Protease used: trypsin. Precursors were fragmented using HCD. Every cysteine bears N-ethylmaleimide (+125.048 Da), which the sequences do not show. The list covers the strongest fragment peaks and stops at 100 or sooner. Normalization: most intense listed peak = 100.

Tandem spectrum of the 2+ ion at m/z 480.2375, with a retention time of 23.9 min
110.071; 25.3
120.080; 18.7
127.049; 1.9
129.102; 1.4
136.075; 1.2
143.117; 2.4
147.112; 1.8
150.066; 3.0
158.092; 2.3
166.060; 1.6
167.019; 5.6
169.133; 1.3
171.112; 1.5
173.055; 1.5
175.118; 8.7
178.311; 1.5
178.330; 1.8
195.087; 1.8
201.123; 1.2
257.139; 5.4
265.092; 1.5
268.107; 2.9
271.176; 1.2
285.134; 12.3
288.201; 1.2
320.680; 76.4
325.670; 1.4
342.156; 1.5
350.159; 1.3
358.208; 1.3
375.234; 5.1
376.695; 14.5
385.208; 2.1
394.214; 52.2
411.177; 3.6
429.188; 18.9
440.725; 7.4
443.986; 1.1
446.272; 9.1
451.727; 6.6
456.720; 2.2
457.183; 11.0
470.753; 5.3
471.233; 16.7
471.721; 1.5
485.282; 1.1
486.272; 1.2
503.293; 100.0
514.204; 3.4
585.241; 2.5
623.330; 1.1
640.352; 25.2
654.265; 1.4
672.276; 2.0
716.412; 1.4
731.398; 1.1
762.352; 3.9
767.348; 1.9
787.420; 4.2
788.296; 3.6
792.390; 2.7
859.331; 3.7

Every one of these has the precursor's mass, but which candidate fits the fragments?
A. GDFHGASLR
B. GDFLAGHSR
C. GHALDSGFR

Selected: A, GDFHGASLR.

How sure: 99%
Matched peaks:
ion	m/z
y1 +R	175.118
y2 +L	288.201
y3 +S	375.234
y4 +A	446.272
y5 +G	503.293
y6 +H	640.352
y6++	320.680
y7 +F	787.420
y7++	394.214
y8++ +D	451.727
b2 +GD	173.055
b4 +FH	457.183
b5 +G	514.204
b6 +A	585.241
b7 +S	672.276
y1-NH3	158.092
y2-NH3	271.176
y3-NH3	358.208
y5-H2O	485.282
y5-NH3	486.272
y6-NH3	623.330
y7-H2O++	385.208
b7-H2O	654.265
b8-H2O	767.348
a4	429.188
precursor-H2O++	471.233
precursor-NH3++	471.721
int(HG)	195.087
int(SL)	201.123
int(FH-CO)	257.139
int(FH)	285.134
int(FHG)	342.156
imm H	110.071
imm F	120.080